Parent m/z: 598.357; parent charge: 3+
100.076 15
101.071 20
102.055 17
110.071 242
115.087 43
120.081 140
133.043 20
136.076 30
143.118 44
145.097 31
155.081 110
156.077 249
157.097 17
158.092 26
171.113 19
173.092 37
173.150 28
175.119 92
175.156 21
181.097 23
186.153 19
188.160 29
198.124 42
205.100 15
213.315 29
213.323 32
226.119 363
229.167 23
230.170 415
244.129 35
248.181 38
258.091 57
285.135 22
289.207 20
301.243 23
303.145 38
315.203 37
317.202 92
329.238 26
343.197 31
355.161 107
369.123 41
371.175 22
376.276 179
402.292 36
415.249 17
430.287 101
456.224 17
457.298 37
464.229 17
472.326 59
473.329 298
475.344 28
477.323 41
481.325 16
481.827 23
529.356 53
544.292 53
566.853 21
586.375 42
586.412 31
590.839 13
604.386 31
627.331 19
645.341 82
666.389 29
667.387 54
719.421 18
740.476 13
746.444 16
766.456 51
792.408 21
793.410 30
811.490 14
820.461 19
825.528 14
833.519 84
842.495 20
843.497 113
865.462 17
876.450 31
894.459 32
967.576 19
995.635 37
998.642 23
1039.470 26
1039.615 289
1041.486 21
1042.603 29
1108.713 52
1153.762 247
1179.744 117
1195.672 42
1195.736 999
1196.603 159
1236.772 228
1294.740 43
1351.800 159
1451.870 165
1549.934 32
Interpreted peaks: tag ion (230.17), b3-H2O (226.12), y7 (1236.77), y1 (376.28), y8 (1351.80), Imm-F (120.08), y6 (1179.74), b2-H2O (155.08), y4-H2O^2 (472.33), y5 (1108.71), y3-H2O (586.38), b2 (173.09), a4 (315.20), b3 (244.13), y10 (1549.93), y3 (604.39), a2 (145.10), b4 (343.20), y2 (475.34), Imm-E (102.06), y4^2 (481.33)
Hits:
1) ATAVVDGAFK[+229.1629]EVK[+229.1629], high, 99%
Chemical formula: C76[13C]8H139N17[15N]2O23
Bond coverage: 11 of 12
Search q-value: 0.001
Protein match: Peroxiredoxin-2 (PRDX2, P32119)
Position in protein: 17-29
Observed mass: 1792.049 Da

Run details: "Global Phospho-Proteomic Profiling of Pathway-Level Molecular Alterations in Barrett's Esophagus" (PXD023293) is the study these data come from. Source species: Homo sapiens. Recorded for this sample: material: esophageal biopsy; multiplexed: Barrett's esophagus, paired adjacent normal and non-Barrett's control biopsies. The peptides result from digestion with trypsin. MS/MS acquired on Q Exactive HF-X. Processing: isotope clusters collapsed and converted to charge 1; other peaks left as measured.